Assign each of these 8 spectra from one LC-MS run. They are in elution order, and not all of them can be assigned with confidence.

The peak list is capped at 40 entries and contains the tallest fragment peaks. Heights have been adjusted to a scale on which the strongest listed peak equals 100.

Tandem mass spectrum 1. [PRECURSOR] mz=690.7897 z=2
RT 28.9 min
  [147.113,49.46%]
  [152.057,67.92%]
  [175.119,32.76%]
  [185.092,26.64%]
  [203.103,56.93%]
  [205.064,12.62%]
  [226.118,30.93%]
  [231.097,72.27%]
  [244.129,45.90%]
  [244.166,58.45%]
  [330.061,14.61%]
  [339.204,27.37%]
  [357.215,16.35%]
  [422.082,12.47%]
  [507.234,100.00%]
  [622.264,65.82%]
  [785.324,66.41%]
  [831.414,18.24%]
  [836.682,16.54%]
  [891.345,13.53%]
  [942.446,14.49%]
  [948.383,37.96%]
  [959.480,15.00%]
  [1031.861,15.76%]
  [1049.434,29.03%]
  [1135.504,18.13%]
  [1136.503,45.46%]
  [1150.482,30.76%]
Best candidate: TETTYYN[+0.9840]SMNR
Posterior probability: 0.95
Chemical formula: C57H85N15O23S; From protein: L-carnitine dehydratase/bile acid-inducible protein F (Rmet_2948, Q1LJ55)
Fragment assignments: y(1) +R = 175.12 | y(4) +SMN = 507.23 | y(5) +N[+0.9840] = 622.26 | y(6) +Y = 785.32 | y(7) +Y = 948.38 | y(8) +T = 1049.43 | y(9) +T = 1150.48 | b(2) +TE = 231.10 | a(2) = 203.10

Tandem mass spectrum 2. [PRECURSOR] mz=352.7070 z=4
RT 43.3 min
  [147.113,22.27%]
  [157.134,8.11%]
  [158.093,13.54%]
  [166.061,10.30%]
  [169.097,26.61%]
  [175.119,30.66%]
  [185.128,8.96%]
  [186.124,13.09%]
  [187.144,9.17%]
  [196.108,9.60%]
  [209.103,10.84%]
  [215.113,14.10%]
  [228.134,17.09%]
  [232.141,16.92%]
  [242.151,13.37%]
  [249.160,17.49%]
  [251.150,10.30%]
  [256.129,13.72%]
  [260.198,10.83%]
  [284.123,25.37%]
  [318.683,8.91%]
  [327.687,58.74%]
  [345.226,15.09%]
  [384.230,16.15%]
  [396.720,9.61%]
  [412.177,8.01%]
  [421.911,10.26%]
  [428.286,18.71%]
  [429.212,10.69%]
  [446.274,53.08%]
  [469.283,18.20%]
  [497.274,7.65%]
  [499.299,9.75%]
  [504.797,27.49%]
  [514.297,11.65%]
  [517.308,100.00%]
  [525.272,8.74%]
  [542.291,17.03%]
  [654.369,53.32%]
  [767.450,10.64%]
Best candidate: VDK[+57.0215]AGIIHATIGR
Posterior probability: 0.45
Other candidates: [+57.0215]-VDKAGIIHATIGR (0.25)
Fragment assignments for the first candidate: y(1) +R = 175.12 | y(2) +G = 232.14 | y(3) +I = 345.23 | y(4) +T = 446.27 | y(5) +A = 517.31 | y(6) +H = 654.37 | y(6)++ = 327.69 | y(7) +I = 767.45 | y(7)++ = 384.23 | y(9)++ +GI = 469.28 | y(10)++ +A = 504.80 | y(1)-NH3 = 158.09 | y(2)-NH3 = 215.11 | y(5)-H2O = 499.30 | y(6)-H2O++ = 318.68 | b(5)-NH3++ = 256.13 | internal HA = 209.10 | internal AGI = 242.15 | internal IH = 251.15 | internal DK[+57.0215]AG = 429.21

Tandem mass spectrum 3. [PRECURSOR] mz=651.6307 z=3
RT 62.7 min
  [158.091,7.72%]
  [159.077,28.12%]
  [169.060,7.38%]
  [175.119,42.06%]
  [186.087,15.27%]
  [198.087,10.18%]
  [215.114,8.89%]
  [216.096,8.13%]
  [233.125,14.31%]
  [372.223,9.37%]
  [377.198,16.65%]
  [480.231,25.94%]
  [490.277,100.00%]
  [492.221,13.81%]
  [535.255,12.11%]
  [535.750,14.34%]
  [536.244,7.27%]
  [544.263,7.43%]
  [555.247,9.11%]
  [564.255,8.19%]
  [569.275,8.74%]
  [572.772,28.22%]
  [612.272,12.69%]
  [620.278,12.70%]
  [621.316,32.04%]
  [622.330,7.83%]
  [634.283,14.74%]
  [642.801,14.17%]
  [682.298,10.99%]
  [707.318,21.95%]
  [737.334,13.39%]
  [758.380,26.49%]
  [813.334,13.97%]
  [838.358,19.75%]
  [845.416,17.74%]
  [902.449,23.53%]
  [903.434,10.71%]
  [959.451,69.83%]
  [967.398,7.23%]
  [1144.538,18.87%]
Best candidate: ASNAGGVATSGLEMSQN[+0.9840]AMR
Posterior probability: 0.90
Chemical formula: C76H129N25O31S2; From protein: Glutamate dehydrogenase (gdhA, Q1LD03)
Fragment assignments: y(1) +R = 175.12 | y(3) +AM = 377.20 | y(4) +N[+0.9840] = 492.22 | y(5) +Q = 620.28 | y(6) +S = 707.32 | y(7) +M = 838.36 | y(8) +E = 967.40 | b(2) +AS = 159.08 | y(1)-NH3 = 158.09 | internal AGG = 186.09

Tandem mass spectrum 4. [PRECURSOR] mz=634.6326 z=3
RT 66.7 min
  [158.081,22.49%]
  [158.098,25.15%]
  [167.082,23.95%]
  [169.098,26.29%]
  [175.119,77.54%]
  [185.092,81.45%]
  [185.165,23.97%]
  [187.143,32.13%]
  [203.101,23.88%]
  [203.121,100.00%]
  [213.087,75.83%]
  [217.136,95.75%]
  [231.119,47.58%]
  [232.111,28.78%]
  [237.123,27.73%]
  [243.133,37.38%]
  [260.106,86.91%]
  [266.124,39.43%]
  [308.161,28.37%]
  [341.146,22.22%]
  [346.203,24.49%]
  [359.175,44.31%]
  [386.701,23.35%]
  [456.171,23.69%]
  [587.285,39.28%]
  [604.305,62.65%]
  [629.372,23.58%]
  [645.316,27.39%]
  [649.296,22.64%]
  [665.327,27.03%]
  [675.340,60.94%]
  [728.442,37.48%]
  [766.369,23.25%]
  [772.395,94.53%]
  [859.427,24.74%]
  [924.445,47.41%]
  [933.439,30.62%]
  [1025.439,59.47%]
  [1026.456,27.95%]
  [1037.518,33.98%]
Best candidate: VC[+57.0215]VLDPDQDSPAGSVADR isolated at M+1
Posterior probability: 0.90
Chemical formula: C77H125N23O31S; From protein: N5-carboxyaminoimidazole ribonucleotide synthase (purK, Q1LR34)
Fragment assignments: y(1) +R = 175.12 | y(6) = 604.31 | y(7) +A = 675.34 | y(8) +P = 772.40 | y(8)++ = 386.70 | y(9) +S = 859.43 | b(2) +VC[+57.0215] = 260.11 | b(3) +V = 359.18 | b(5) +LD = 587.29 | a(2) = 232.11 | internal PDQ = 341.15 | internal DPDQ = 456.17

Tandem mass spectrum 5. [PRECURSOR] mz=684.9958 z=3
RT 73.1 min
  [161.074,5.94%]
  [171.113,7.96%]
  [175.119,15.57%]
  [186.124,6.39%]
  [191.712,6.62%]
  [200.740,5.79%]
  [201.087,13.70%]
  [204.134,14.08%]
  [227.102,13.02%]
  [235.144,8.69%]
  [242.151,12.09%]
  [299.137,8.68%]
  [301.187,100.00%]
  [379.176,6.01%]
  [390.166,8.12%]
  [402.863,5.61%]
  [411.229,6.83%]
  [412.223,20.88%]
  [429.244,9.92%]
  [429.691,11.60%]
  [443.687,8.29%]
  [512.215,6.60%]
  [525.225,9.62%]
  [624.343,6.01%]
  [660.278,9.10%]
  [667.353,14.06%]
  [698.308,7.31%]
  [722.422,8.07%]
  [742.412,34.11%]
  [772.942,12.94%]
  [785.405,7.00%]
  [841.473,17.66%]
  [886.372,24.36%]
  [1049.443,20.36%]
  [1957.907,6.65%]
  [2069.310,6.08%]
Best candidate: MGN[+0.9840]GKGNPEYYVAEIQPGK
Posterior probability: 0.75
Other candidates: MGNGKGN[+0.9840]PEYYVAEIQPGK (0.15)
From protein: Large ribosomal subunit protein uL16 (rplP, Q1LI44)
Fragment assignments for the first candidate: y(2) +GK = 204.13 | y(3) +P = 301.19 | y(4) +Q = 429.24 | y(7) +AEI = 742.41 | y(8) +V = 841.47 | b(7) = 660.28 | b(8)++ +P = 379.18 | b(9) +E = 886.37 | b(9)++ = 443.69 | b(10) +Y = 1049.44 | b(10)++ = 525.23 | y(2)-H2O = 186.12 | y(4)-NH3 = 412.22 | a(2) = 161.07 | internal VA = 171.11 | internal AE = 201.09 | internal PE = 227.10 | internal IQ = 242.15 | internal PEY = 390.17

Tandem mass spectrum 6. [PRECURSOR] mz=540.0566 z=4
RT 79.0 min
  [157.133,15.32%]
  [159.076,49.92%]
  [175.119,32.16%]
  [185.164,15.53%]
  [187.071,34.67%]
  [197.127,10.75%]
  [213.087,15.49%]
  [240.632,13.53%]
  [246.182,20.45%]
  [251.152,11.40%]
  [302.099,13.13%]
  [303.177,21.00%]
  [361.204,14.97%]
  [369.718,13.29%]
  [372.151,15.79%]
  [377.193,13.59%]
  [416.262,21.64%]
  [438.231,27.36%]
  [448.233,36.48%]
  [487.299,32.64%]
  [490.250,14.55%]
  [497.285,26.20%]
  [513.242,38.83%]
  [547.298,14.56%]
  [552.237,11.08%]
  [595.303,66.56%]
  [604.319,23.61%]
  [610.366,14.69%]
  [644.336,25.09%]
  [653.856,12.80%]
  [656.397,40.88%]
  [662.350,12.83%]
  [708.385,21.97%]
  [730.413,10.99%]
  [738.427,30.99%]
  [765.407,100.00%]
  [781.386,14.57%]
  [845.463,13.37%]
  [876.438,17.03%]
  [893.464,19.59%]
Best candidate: KRPDIQIVGEDLHPLAQ[+0.9840]VK
Posterior probability: 0.85
Chemical formula: C96H161N27O29; From protein: ABC-type transporter, periplasmic component: HAAT family (Rmet_1862, Q1LM85)
Fragment assignments: y(2) +VK = 246.18 | y(6) = 656.40 | y(11)++ = 604.32 | y(12)++ +V = 653.86 | b(4) = 497.29 | b(5) +I = 610.37 | b(6) +Q = 738.43 | b(6)++ = 369.72 | b(4)-NH3++ = 240.63 | b(6)-NH3++ = 361.20 | internal GED = 302.10

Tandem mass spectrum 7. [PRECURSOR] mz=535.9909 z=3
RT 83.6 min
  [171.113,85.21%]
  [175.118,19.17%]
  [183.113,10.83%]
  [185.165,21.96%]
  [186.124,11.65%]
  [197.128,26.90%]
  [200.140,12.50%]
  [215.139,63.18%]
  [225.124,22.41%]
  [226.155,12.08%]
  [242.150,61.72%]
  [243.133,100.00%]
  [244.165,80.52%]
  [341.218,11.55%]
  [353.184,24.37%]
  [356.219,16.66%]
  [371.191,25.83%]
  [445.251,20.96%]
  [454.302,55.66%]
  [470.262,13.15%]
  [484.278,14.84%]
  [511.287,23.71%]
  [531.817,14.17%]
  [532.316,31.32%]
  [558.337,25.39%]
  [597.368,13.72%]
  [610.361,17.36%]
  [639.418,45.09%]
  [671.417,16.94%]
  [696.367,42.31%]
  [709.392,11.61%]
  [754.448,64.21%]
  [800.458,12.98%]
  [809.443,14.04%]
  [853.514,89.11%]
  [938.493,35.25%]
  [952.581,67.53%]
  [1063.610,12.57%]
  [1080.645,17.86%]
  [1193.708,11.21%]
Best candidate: AVLELQVVN[+0.9840]GKPLPK
Posterior probability: 0.99
Chemical formula: C74H128N18O21; From protein: Lipopolysaccharide export system ATP-binding protein LptB (lptB, Q1LRN6)
Fragment assignments: y(2) +PK = 244.17 | y(4) +PL = 454.30 | y(6) +GK = 639.42 | y(7) +N[+0.9840] = 754.45 | y(8) +V = 853.51 | y(9) +V = 952.58 | y(10) +Q = 1080.65 | y(11)++ +L = 597.37 | b(2) +AV = 171.11 | y(2)-H2O = 226.16 | y(10)-NH3 = 1063.61 | y(10)-NH3++ = 532.32 | internal GK = 186.12 | internal LE-CO = 215.14 | internal LE-H2O = 225.12 | internal LQ = 242.15 | internal LE = 243.13 | internal LQV = 341.22 | internal ELQ-H2O = 353.18 | internal LEL = 356.22 | internal ELQ = 371.19 | internal ELQV = 470.26 | internal LELQ = 484.28

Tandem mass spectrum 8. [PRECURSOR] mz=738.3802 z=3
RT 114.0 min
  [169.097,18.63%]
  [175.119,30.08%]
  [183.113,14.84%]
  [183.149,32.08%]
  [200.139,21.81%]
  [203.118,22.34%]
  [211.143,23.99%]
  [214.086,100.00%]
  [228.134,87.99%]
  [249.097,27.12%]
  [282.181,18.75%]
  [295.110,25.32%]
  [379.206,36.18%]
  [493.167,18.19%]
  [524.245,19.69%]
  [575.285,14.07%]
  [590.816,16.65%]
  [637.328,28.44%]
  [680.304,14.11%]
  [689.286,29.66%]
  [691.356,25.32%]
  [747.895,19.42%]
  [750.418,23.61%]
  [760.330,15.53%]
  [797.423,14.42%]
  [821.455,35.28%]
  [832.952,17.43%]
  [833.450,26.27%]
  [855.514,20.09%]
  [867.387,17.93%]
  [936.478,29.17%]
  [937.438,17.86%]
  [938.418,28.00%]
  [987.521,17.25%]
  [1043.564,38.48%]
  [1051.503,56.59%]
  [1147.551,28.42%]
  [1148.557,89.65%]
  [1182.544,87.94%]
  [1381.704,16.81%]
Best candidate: GSFGSLAVIGGSHGMTGAPLLGAR
Posterior probability: 0.90
Chemical formula: C96H157N29O29S; From protein: Bifunctional NAD(P)H-hydrate repair enzyme (nnrD, Q1LM69)
Fragment assignments: y(1) +R = 175.12 | y(9) = 855.51 | y(11) +GM = 1043.56 | y(12)++ +H = 590.82 | y(15) +GGS = 1381.70 | y(15)++ = 691.36 | y(16)++ +I = 747.90 | y(17)++ +V = 797.42 | y(18)++ +A = 832.95 | y(18)++ isotope = 833.45

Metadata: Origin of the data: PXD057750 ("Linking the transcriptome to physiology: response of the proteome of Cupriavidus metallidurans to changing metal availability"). The origin of the sample is Cupriavidus metallidurans CH34. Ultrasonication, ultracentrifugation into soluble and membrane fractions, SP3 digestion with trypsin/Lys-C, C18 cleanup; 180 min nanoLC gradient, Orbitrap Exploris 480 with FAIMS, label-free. Sample conditions: medium: Tris-buffered mineral salt medium with sodium gluconate. Proteolysis: trypsin. MS/MS on Orbitrap Exploris 480, fragmentation by HCD.